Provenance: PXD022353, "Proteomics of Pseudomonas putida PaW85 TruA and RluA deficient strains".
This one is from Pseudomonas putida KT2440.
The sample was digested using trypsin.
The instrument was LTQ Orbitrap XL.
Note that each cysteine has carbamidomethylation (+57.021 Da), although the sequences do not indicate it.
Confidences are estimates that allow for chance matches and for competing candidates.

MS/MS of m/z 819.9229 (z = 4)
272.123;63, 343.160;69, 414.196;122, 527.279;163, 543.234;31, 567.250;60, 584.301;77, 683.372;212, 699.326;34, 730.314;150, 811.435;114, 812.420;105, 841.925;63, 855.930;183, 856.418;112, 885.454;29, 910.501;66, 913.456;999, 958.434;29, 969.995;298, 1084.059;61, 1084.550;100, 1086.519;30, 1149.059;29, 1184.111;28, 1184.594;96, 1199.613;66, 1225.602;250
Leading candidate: AAAEALGVQVAEDLLGQGAEAILKEVYGEAGHP
Confidence in the match: high
Also possible: none found
Elemental formula: C144H230N38O49
Error: -1.5 ppm
Protein: Porphobilinogen deaminase (hemC, Q88RE5)
Location: 281-313
Peak identities: internal AAE (272.123), b4 (343.160), b5 (414.196), b6 (527.279), y6 (567.250), b7 (584.301), b8 (683.372), y7 (730.314), b9 (811.435), y16-NH3²⁺ (812.420), b10 (910.501), y18²⁺ (913.456), y9 (958.434), y19²⁺ (969.995), y21²⁺ (1084.059), y10 (1086.519), y23²⁺ (1184.111), y11 (1199.613), b13 (1225.602)